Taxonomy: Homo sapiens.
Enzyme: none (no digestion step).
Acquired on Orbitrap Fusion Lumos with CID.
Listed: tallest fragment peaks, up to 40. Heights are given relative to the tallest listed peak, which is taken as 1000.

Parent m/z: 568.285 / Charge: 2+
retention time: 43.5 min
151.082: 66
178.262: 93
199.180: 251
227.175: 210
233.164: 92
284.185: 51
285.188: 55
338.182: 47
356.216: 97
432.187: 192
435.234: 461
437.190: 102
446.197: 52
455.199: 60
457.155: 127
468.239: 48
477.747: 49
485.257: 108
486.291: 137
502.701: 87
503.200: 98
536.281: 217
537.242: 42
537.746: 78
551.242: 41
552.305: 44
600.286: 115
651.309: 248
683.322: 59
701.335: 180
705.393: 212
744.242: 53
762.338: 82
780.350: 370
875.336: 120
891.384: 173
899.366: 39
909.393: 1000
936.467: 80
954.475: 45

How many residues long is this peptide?
Its length is 9 residues.

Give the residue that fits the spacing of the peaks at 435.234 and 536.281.
Spacing 101.047 -> threonine (T), residue mass 101.048.

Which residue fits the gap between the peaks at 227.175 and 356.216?
Gap: 129.041 | Match: glutamate (E) | Residue mass: 129.043

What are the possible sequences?
- LLEEDTPRY | confident, 99%

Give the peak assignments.
a2	199.180
b2	227.175
y2	338.182
b3	356.216
y3	435.234
y7-H2O 2+	446.197
y7 2+	455.199
b8 2+	477.747
b4	485.257
y4	536.281
b5	600.286
y5	651.309
b6-H2O	683.322
b6	701.335
y6-H2O	762.338
y6	780.350
y7-H2O	891.384
y7	909.393

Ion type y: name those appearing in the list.
y2, y3, y4, y5, y6 and y7.